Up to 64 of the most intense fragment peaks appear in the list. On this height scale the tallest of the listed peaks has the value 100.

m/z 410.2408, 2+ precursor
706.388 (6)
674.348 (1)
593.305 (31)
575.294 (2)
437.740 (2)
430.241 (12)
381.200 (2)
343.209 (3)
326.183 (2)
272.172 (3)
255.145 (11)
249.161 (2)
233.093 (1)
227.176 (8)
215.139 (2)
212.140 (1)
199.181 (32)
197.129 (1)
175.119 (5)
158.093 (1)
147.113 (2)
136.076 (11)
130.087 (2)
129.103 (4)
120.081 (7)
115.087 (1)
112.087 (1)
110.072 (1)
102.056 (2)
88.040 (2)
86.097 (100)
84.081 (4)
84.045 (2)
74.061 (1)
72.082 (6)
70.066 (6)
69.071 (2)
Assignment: ILYSAPR (99%)
PTMs: none | Monoisotopic mass: 818.4650 Da | Intensity explained: 82% | From protein: Claudin-3 (Cldn3, Q9Z0G9) | Precursor neutral mass: 818.467 Da
Peaks accounted for: {"175.119": "y1", "272.172": "y2", "343.209": "y3", "430.241": "y4", "593.305": "y5", "706.388": "y6", "227.176": "b2", "158.093": "y1-NH3", "255.145": "y2-NH3", "326.183": "y3-NH3", "575.294": "y5-H2O", "199.181": "a2", "70.066": "imm(P)", "86.097": "imm(L/I)", "112.087": "imm(R-NH3)", "136.076": "imm(Y)"}

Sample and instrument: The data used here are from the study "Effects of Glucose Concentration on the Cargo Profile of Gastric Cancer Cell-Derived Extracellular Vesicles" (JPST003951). The material is from Mus musculus. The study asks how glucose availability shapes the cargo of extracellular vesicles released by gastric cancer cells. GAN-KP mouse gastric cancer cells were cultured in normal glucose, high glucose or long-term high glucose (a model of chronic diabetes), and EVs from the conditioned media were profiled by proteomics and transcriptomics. EVs isolated from conditioned media of GAN-KP cells; proteins analysed by LC-MS/MS on a Q Exactive and searched against SwissProt Mus musculus. Conditions of this sample: strain: GAN-KP gastric cancer cells; material: extracellular vesicles from conditioned medium. Cleavage enzyme: trypsin. Analysis was carried out on Q Exactive.